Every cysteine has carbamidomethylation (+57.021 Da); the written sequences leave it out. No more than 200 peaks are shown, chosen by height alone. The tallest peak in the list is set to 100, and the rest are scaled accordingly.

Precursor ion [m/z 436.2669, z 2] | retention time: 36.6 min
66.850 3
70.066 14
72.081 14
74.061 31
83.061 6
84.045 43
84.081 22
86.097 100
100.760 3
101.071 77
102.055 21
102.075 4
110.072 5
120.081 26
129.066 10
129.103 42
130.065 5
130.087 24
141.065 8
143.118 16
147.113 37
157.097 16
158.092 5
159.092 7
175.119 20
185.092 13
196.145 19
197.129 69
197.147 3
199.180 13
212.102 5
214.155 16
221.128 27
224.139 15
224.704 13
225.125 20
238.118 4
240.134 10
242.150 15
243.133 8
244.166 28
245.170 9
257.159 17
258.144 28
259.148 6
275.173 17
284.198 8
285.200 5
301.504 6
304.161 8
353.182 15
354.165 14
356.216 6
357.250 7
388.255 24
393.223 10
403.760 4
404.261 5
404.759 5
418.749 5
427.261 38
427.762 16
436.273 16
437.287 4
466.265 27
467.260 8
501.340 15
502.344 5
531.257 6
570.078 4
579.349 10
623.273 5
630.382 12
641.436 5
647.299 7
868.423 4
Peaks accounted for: 84.045 = immonium E-H2O, 84.081 = immonium K-NH3, 86.097 = immonium L/I, 101.071 = a1, 102.055 = immonium E, 102.075 = a1 isotope, 129.103 = y1-H2O, 130.087 = y1-NH3, 147.113 = y1, 214.155 = a2, 224.139 = b2-H2O, 225.125 = b2-NH3, 242.150 = b2, 243.133 = LE internal, 257.159 = y2-H2O, 258.144 = y2-NH3, 259.148 = y2-NH3 isotope, 275.173 = y2, 353.182 = b3-H2O, 354.165 = b3-NH3, 356.216 = LEL internal, 388.255 = y3, 427.261 = parent-H2O^2+, 427.762 = parent-H2O^2+ isotope, 466.265 = b4-H2O, 501.340 = y4, 502.344 = y4 isotope, 579.349 = b5-H2O, 630.382 = y5
Suggested sequence: QLELLQK, almost certain
Matched intensity: 57%; Backbone bonds with an ion: 5 of 6; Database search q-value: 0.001; Taxon: Streptomyces peucetius; Order not shown by the fragments: Q1-L2

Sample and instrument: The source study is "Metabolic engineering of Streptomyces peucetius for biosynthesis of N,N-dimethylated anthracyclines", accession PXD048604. Sample from Streptomyces peucetius subsp. caesius. The protease used was trypsin. Spectra from Q Exactive HF, fragmentation method HCD.